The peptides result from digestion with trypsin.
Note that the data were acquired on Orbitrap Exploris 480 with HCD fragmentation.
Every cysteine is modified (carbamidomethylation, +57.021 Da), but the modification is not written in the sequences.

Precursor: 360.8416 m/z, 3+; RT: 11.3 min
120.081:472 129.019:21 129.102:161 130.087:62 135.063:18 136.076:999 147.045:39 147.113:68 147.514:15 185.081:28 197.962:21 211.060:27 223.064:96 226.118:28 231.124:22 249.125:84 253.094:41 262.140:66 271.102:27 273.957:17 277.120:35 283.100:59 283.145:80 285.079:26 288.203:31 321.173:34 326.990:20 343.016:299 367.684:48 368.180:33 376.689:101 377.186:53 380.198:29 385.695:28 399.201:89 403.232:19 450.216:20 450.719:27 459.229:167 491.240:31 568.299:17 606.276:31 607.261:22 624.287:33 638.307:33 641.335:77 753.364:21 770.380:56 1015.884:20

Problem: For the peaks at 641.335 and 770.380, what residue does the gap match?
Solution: gap=129.045; residue=glutamate (E); residue mass=129.043

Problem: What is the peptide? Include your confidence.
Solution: YFENKHDK
P(correct): 99%
Other candidates: nothing close

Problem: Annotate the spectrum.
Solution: 120.081: imm(F), 129.102: y1-H2O, 130.087: y1-NH3, 136.076: imm(Y), 147.113: y1, 249.125: int. FE-CO, 253.094: int. HD, 262.140: y2, 277.120: int. FE, 283.145: a2, 321.173: y5^2+, 376.689: y6-H2O^2+, 377.186: y6-NH3^2+, 385.695: y6^2+, 399.201: y3, 450.719: y7-NH3^2+, 459.229: y7^2+, 641.335: y5, 770.380: y6

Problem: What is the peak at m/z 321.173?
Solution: That's y5^2+ at m/z 321.173, in other words the last 5 residues (NKHDK), charge 2+.